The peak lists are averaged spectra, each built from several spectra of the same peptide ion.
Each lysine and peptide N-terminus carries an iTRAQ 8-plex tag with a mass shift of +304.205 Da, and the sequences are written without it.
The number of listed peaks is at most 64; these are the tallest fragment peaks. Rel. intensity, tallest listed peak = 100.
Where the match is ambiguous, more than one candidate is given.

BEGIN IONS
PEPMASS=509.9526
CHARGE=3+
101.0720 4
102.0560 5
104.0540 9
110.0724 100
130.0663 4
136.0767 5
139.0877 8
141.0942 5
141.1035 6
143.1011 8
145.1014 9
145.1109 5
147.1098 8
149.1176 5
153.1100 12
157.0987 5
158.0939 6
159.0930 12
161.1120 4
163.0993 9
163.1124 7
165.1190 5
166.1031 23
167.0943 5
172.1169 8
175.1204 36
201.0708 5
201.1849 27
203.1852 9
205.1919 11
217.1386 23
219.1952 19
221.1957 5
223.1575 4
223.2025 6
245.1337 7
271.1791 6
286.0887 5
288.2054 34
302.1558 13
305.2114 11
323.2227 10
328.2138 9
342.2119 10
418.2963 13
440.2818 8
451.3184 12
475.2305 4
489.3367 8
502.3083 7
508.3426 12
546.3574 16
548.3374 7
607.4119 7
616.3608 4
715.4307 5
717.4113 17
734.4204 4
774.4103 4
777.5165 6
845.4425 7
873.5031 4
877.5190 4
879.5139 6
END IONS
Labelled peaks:
175.12  y1 +R
288.21  y2 +L
774.41  y6
845.44  y7 +A
418.30  b1 +L
489.34  b2 +A
546.36  b3 +G
342.21  b4^2+ +H
158.09  y1-NH3
271.18  y2-NH3
102.06  immonium E
110.07  immonium H
305.21  tag ion
Proposed sequence: LAGHAEELDLR (prob. 0.99)
Matched intensity: 38%
Bond coverage: 7 of 10
Source protein: Cytosol non-specific dipeptidase (pepD, P15288)
Residues: 235-245

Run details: organism=Escherichia coli. Fragmentation technique: HCD.